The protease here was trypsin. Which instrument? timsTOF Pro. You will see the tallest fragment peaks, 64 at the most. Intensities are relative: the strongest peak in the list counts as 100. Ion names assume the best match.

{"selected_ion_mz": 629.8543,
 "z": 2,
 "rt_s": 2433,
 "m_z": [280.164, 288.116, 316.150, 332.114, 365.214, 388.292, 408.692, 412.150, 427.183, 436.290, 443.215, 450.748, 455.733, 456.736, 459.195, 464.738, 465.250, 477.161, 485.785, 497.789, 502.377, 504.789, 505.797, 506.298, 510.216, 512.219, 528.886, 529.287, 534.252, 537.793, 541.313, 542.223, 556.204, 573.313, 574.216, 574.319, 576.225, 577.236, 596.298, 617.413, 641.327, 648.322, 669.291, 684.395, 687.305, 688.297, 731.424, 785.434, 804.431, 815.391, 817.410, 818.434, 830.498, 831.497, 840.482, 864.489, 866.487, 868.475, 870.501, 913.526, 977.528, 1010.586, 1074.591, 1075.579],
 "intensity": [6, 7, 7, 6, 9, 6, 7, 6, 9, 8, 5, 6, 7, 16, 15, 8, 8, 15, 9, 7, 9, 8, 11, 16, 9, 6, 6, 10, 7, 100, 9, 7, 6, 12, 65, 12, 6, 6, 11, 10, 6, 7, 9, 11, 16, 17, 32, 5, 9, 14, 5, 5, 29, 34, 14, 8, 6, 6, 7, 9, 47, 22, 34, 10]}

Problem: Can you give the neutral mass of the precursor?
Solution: Applying (m/z − 1.00728) × 2 yields 1257.694 Da.

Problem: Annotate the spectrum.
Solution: [(388.292, "y3"), (731.424, "y6"), (830.498, "y7"), (977.528, "y8"), (1074.591, "y9"), (537.793, "y9^2"), (573.313, "y10^2"), (913.526, "y8-CH4SO"), (1010.586, "y9-CH4SO"), (505.797, "y9-CH4SO^2"), (529.287, "y9-NH3^2"), (541.313, "y10-CH4SO^2"), (365.214, "b4-CH4SO"), (443.215, "int VDDI"), (477.161, "int M(+15.99)VDD"), (574.216, "int PM(+15.99)VDD")]

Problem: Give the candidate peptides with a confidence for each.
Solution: IAPM(+15.99)VDDIKLK (prob. 0.99)

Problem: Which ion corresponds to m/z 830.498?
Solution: m/z 830.498 = y7; the last 7 residues (VDDIKLK), charge 1+.

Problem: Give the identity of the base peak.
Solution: What appears at m/z 537.793 is y9^2, namely the last 9 residues (PMVDDIKLK), charge 2+.